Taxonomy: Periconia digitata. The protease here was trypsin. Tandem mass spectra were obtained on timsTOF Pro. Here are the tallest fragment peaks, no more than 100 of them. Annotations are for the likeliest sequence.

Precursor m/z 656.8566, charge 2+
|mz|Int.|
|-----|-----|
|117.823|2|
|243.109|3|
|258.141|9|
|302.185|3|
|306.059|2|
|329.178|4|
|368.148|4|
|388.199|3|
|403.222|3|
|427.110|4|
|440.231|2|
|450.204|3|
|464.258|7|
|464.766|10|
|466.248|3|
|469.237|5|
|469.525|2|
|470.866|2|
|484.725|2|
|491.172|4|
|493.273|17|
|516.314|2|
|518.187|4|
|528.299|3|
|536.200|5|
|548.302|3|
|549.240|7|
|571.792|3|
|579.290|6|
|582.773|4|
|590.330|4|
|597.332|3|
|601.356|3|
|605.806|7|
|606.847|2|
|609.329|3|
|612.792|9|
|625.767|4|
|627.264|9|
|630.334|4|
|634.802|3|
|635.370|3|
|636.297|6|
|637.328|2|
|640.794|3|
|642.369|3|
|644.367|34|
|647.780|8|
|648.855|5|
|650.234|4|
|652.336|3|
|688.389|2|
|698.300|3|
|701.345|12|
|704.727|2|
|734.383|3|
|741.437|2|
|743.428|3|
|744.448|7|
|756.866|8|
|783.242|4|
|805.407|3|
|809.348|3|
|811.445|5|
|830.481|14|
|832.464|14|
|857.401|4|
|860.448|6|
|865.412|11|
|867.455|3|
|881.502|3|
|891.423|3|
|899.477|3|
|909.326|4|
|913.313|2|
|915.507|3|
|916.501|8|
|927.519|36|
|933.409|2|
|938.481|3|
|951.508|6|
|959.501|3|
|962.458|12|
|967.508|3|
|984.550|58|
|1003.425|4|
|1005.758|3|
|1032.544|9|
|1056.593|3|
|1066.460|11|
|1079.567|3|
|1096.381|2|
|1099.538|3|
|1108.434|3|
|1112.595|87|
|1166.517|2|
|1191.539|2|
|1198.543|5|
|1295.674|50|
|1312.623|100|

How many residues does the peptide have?
Its length is 13 residues.

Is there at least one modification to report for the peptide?
No, none to report.

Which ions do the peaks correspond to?
403.222: y3
516.314: y4
644.367: y5
743.428: y6
830.481: y7
927.519: y8
464.258: y8²⁺
984.550: y9
528.299: y10²⁺
1112.595: y11
258.141: b3
329.178: b4
967.508: y9-NH3
548.302: y11-NH3²⁺
597.332: y12-H2O²⁺

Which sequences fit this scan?
TVGAGPSVQLVER
P(correct): 99%

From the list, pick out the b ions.
b3 and b4.

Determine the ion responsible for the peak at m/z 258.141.
At m/z 258.141 the ion is b3, which denotes the first 3 residues (TVG), charge 1+.